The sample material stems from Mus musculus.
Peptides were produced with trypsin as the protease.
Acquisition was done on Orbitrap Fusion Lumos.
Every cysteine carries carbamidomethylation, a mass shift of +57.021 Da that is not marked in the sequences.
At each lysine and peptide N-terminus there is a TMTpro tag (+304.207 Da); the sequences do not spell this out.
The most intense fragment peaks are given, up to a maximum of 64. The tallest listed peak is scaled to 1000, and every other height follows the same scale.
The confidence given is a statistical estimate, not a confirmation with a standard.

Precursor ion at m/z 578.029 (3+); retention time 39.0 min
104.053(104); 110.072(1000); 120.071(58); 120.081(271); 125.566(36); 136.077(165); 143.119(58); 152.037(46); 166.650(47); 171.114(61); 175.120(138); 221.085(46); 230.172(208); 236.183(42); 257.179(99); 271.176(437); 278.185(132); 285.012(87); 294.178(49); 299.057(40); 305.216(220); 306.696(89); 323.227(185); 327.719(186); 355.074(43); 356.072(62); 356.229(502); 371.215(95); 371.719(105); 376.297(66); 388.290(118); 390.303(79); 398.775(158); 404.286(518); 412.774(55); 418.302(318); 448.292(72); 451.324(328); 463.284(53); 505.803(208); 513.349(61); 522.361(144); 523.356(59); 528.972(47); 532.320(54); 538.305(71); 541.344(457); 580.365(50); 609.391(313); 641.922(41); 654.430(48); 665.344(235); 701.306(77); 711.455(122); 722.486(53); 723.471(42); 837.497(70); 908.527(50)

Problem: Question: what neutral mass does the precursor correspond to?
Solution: M = (m/z − 1.00728) × 3 = 1731.065 Da.

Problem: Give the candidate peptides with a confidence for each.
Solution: VHLGIADLSAK [confident]

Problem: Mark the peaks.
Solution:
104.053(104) [?]; 110.072(1000) [immonium H]; 120.071(58) [?]; 120.081(271) [?]; 125.566(36) [?]; 136.077(165) [?]; 143.119(58) [int LG-28]; 152.037(46) [?]; 166.650(47) [?]; 171.114(61) [int LG]; 175.120(138) [?]; 221.085(46) [?]; 230.172(208) [?]; 236.183(42) [?]; 257.179(99) [?]; 271.176(437) [b2^2+]; 278.185(132) [?]; 285.012(87) [?]; 294.178(49) [?]; 299.057(40) [?]; 305.216(220) [tag ion]; 306.696(89) [?]; 323.227(185) [?]; 327.719(186) [b3^2+]; 355.074(43) [?]; 356.072(62) [?]; 356.229(502) [b4^2+]; 371.215(95) [?]; 371.719(105) [?]; 376.297(66) [a1]; 388.290(118) [?]; 390.303(79) [?]; 398.775(158) [?]; 404.286(518) [b1]; 412.774(55) [b5^2+]; 418.302(318) [?]; 448.292(72) [b6^2+]; 451.324(328) [y1]; 463.284(53) [?]; 505.803(208) [b7^2+]; 513.349(61) [a2]; 522.361(144) [y2]; 523.356(59) [?]; 528.972(47) [?]; 532.320(54) [?]; 538.305(71) [?]; 541.344(457) [b2]; 580.365(50) [?]; 609.391(313) [y3]; 641.922(41) [?]; 654.430(48) [b3]; 665.344(235) [?]; 701.306(77) [?]; 711.455(122) [b4]; 722.486(53) [y4]; 723.471(42) [?]; 837.497(70) [y5]; 908.527(50) [y6]